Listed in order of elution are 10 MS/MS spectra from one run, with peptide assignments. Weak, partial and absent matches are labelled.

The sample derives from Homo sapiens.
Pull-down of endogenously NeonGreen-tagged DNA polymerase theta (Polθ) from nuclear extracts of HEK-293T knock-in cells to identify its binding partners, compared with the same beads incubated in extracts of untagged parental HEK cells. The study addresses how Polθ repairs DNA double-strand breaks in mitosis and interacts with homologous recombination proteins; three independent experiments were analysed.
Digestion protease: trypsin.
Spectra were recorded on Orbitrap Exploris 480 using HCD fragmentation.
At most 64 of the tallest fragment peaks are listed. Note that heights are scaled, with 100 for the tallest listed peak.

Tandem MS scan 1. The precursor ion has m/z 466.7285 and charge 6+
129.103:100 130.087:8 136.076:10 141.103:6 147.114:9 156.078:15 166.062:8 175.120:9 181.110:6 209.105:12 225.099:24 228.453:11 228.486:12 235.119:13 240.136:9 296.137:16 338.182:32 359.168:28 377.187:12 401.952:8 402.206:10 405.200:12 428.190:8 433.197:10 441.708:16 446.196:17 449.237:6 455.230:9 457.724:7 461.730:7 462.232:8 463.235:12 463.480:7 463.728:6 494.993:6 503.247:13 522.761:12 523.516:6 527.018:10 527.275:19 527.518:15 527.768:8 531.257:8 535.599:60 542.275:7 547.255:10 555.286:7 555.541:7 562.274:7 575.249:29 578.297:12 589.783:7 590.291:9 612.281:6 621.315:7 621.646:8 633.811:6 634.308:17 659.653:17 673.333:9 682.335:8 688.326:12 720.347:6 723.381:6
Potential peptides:
* SHAHPGCLKEPHHPAQTGHVSHSSQK via the M+1 peak, highly likely, 90%
Modified residues: none | Source protein: PHD finger protein 3 (PHF3, Q92576) | Measured neutral mass: 2794.327 Da (M+1 peak)
Interpreted peaks:
mz,ion
147.114,y1 +K
449.237,y4 +SSQ
673.333,y6 +SH
455.230,y8^2 +HV
633.811,y12^2
682.335,y13^2 +P
225.099,b2 +SH
296.137,b3 +A
433.197,b4 +H
129.103,y1-H2O
130.087,y1-NH3
589.783,y11-NH3^2
457.724,b9-NH3^2
405.200,a4
463.728,precursor-NH3^6
634.308,y12^2+i

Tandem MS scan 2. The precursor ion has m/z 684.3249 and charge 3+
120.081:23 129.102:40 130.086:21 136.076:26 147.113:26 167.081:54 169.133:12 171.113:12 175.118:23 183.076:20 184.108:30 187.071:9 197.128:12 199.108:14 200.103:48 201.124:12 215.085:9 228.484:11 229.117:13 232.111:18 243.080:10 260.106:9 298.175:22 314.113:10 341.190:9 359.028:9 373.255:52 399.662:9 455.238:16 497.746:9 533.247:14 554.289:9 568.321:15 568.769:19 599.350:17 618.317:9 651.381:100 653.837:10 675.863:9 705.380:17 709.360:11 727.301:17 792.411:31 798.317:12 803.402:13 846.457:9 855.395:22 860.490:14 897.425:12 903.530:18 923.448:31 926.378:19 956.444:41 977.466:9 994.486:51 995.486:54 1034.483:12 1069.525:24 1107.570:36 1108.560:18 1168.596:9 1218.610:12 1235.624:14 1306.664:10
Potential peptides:
* QMADGNQAQLAMSHLNGHK, almost certain, 99%
Modified residues: none | Source protein: Polypyrimidine tract-binding protein 1 (PTBP1, P26599) | Measured neutral mass: 2049.953 Da
Interpreted peaks:
mz,ion
147.113,y1 +K
341.190,y3 +GH
455.238,y4 +N
568.321,y5 +L
705.380,y6 +H
792.411,y7 +S
923.448,y8 +M
994.486,y9 +A
497.746,y9^2
1107.570,y10 +L
554.289,y10^2
1235.624,y11 +Q
618.317,y11^2
1306.664,y12 +A
653.837,y12^2
803.402,y15^2 +GNQ
260.106,b2 +QM
129.102,y1-H2O
130.086,y1-NH3
977.466,y9-NH3
1218.610,y11-NH3
709.360,y13-NH3^2
243.080,b2-NH3
314.113,b3-NH3
798.317,b8-H2O
926.378,b9-H2O
232.111,a2
995.486,y9+i

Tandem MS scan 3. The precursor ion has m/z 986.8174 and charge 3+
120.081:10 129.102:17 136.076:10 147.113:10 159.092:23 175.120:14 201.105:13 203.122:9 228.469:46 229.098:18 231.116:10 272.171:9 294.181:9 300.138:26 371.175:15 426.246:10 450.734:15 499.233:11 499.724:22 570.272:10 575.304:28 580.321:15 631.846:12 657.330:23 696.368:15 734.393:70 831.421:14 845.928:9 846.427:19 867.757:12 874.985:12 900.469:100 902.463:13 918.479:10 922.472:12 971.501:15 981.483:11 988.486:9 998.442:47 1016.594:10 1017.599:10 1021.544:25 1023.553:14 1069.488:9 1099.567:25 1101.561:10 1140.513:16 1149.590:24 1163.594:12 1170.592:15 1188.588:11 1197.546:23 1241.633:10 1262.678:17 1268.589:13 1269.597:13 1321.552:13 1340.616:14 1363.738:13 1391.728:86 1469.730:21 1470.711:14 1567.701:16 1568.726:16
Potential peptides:
* LDGSQRPPAVQLEPMAAGAAPS[Phospho]PGPGPGPR, almost certain, 99%
Modified residues: phosphorylation on S22 | Source protein: PWWP domain-containing DNA repair factor 3A (PWWP3A, Q2TAK8) | Measured neutral mass: 2957.430 Da
Interpreted peaks:
mz,ion
175.120,y1 +R
272.171,y2 +P
426.246,y4 +PG
580.321,y6 +PG
734.393,y8 +PG
998.442,y10 +PS[Phospho]
499.724,y10^2
1069.488,y11 +A
1140.513,y12 +A
1197.546,y13 +G
1268.589,y14 +A
1567.701,y17 +PMA
657.330,b6
922.472,b9 +PPA
1021.544,b10 +V
1149.590,b11 +Q
575.304,b11^2
1262.678,b12 +L
631.846,b12^2
1391.728,b13 +E
696.368,b13^2
845.928,b16^2 +PMA
900.469,y10-H3PO4
450.734,y10-H3PO4^2
971.501,y11-H3PO4
1099.567,y13-H3PO4
1170.592,y14-H3PO4
1241.633,y15-H3PO4
1469.730,y17-H3PO4
1363.738,a13
201.105,internal PM-CO
229.098,internal PM
300.138,internal PMA
371.175,internal PMAA
499.233,internal PMAAGA
846.427,b16^2+i
1269.597,y14+i

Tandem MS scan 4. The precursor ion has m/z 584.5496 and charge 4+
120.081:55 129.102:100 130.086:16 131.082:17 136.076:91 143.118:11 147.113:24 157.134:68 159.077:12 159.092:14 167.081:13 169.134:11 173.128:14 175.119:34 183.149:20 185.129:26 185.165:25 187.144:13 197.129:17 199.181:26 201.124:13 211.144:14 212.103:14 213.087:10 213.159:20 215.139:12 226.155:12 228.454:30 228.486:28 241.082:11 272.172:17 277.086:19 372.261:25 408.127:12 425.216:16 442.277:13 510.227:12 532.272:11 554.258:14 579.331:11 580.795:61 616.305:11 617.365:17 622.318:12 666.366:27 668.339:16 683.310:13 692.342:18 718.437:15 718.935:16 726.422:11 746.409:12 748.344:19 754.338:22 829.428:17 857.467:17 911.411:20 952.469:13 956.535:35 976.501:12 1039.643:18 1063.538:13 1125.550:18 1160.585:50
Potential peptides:
* RMMSVYNHVLEEVESLNRK via the M+1 peak, more likely than not, 65%
Measured neutral mass: 2334.169 Da (M+1 peak)
Interpreted peaks:
mz,ion
147.113,y1 +K
617.365,y5
746.409,y6 +E
510.227,b8^2
616.305,b10^2 +VL
129.102,y1-H2O
130.086,y1-NH3
136.076,immonium Y

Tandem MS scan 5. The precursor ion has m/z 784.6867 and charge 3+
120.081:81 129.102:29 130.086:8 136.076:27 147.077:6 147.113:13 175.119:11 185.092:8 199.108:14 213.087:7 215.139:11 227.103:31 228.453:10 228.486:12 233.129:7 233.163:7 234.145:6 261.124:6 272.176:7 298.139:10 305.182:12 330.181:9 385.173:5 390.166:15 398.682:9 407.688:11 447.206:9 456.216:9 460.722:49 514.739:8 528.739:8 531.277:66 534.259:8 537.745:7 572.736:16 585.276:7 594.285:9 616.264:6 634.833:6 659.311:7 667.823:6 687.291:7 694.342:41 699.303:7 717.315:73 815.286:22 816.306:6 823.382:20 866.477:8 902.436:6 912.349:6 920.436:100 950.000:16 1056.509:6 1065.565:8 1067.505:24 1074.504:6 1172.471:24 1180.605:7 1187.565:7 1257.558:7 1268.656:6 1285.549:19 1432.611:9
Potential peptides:
* SS[Phospho]SERSTPPYLFPEYPEASK, less likely, 30%
* S[Phospho]SSERSTPPYLFPEYPEASK, less likely, 20%
* SSSERS[Phospho]TPPYLFPEYPEASK, less likely, 20%
* SSS[Phospho]ERSTPPYLFPEYPEASK, less likely, 20%
Source protein: MORC family CW-type zinc finger protein 4 (MORC4, Q8TE76) | Measured neutral mass: 2351.038 Da
Interpreted peaks (first sequence):
mz,ion
147.113,y1 +K
234.145,y2 +S
305.182,y3 +A
531.277,y5 +PE
694.342,y6 +Y
823.382,y7 +E
920.436,y8 +P
460.722,y8^2
1067.505,y9 +F
534.259,y9^2
815.286,b7
912.349,b8 +P
1172.471,b10 +PY
1285.549,b11 +L
1432.611,b12 +F
129.102,y1-H2O
130.086,y1-NH3
616.264,b6-H3PO4
717.315,b7-H3PO4
407.688,b8-H3PO4^2
456.216,b9-H3PO4^2
537.745,b10-H3PO4^2
1187.565,b11-H3PO4
594.285,b11-H3PO4^2
667.823,b12-H3PO4^2
1257.558,a11
199.108,internal TP
227.103,internal PE
233.129,internal PY-CO
261.124,internal PY
298.139,internal PEA
385.173,internal PEAS
390.166,internal PEY
120.081,immonium F
136.076,immonium Y

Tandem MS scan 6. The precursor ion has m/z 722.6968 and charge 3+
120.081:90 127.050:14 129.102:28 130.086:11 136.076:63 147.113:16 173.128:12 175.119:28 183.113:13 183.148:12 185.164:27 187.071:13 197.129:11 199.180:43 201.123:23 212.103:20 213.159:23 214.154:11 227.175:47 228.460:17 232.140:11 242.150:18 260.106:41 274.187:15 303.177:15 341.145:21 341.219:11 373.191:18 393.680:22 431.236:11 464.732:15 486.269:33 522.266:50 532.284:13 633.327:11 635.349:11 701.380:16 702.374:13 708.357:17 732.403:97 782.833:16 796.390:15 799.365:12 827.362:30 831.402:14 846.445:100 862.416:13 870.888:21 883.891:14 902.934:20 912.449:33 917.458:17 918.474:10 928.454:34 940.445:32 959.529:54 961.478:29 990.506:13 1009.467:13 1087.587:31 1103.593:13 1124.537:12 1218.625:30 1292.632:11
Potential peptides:
* RTTLCGTLDYLPPEMIEGR via the M+1 peak, highly likely, 90%
Modified residues: none | Source protein: Aurora kinase A (AURKA, O14965) | Measured neutral mass: 2165.069 Da (M+1 peak)
Interpreted peaks:
mz,ion
175.119,y1 +R
232.140,y2 +G
831.402,y7
928.454,y8 +P
464.732,y8^2
846.445,b8
961.478,b9 +D
1124.537,b10 +Y
708.357,y12-NH3^2
136.076,immonium Y

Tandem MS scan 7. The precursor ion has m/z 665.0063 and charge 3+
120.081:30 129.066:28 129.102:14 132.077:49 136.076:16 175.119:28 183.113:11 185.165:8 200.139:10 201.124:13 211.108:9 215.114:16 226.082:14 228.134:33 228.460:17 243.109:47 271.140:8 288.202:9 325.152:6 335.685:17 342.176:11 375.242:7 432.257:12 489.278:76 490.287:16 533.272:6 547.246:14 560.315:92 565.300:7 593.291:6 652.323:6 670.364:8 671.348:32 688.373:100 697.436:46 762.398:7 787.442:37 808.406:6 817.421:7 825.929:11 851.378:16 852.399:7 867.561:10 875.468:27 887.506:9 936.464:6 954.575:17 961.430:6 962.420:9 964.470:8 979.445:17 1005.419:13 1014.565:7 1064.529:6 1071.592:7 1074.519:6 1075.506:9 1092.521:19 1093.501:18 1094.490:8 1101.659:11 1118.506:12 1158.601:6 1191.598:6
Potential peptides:
* AGHPPSDGQQRATQQGSLR via the M+2 peak, more likely than not, 75%
Measured neutral mass: 1991.997 Da (M+2 peak)
Interpreted peaks:
mz,ion
175.119,y1 +R
288.202,y2 +L
432.257,y4 +GS
560.315,y5 +Q
688.373,y6 +Q
129.066,b2 +AG
852.399,b17^2
670.364,y6-H2O
671.348,y6-NH3
335.685,y6-H2O^2

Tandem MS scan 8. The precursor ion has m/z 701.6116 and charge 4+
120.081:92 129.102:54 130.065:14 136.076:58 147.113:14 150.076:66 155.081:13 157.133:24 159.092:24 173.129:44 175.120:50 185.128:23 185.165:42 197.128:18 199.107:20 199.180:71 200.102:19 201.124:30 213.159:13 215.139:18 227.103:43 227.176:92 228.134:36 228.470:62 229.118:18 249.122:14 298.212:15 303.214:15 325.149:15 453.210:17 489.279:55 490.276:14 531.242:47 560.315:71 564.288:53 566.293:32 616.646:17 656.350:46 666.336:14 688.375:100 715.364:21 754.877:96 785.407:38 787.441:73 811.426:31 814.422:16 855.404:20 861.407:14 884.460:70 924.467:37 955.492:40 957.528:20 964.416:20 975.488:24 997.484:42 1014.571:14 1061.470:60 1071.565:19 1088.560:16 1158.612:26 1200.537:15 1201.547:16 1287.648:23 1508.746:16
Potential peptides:
* AREWLLDAPELPEGHLEDWLEKR via the M+1 peak, highly likely, 90%
Modified residues: none | Source protein: Zinc finger matrin-type protein 5 (ZMAT5, Q9UDW3) | Measured neutral mass: 2802.417 Da (M+1 peak)
Interpreted peaks:
mz,ion
175.120,y1 +R
303.214,y2 +K
975.488,y7
1508.746,y12
754.877,y12^2
811.426,y13^2 +L
924.467,y15^2 +PE
616.646,y15^3
656.350,b5
884.460,b7 +LD
955.492,b8 +A
159.092,immonium W

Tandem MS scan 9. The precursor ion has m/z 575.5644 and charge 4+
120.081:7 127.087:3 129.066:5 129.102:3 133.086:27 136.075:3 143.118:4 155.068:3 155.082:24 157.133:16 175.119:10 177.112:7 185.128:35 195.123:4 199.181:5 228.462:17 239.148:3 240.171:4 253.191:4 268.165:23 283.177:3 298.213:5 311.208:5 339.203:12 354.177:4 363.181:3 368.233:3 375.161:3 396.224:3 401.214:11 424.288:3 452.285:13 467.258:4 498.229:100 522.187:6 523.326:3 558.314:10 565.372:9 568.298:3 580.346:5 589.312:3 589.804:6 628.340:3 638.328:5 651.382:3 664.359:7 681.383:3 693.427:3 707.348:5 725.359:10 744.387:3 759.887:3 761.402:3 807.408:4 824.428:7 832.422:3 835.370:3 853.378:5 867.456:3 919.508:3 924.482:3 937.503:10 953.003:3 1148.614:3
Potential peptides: none found
Measured neutral mass: 2298.228 Da

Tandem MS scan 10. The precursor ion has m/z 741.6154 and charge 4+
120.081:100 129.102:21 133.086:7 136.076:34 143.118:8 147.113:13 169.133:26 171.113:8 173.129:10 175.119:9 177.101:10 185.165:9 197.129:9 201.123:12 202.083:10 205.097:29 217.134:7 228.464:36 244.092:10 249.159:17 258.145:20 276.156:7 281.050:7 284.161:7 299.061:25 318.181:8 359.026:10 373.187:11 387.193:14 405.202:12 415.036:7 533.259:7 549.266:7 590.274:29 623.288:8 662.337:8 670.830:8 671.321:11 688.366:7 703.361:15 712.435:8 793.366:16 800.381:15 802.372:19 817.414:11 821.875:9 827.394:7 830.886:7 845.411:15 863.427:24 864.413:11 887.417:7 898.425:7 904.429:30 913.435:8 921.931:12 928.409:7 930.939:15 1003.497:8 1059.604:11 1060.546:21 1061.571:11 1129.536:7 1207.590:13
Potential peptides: not identified
Measured neutral mass: 2962.432 Da